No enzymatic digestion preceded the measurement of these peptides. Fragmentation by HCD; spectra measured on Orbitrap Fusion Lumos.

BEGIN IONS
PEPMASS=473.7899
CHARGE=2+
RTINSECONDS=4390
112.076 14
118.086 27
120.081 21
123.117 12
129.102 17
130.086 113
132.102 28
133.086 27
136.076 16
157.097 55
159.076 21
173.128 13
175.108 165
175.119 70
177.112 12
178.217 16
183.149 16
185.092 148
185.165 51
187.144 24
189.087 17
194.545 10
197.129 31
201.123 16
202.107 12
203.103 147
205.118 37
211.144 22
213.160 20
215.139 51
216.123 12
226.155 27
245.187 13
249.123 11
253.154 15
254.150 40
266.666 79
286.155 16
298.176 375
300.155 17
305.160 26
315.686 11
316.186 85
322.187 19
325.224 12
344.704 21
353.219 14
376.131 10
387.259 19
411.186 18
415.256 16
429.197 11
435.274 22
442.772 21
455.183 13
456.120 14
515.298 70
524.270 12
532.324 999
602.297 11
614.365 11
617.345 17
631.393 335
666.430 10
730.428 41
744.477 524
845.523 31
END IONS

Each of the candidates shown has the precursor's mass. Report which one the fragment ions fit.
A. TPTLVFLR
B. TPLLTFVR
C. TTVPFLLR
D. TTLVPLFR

It's D: TTLVPLFR. Matched b and y ions by option: 4 for A, 2 for B, 4 for C and 11 for D.

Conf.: very high, 99%
Matched peaks: 120.081 is immonium F, 175.108 is a2, 175.119 is y1, 183.149 is int. PL-CO, 185.092 is b2-H2O, 185.165 is int. LV-CO, 187.144 is int. TL-CO, 197.129 is int. VP, 203.103 is b2, 211.144 is int. PL, 213.160 is int. LV, 215.139 is int. TL, 266.666 is y4++, 298.176 is b3-H2O, 305.160 is y2-NH3, 316.186 is b3, 322.187 is y2, 387.259 is a4, 415.256 is b4, 435.274 is y3, 515.298 is y4-NH3, 532.324 is y4, 614.365 is y5-NH3, 631.393 is y5, 744.477 is y6, 845.523 is y7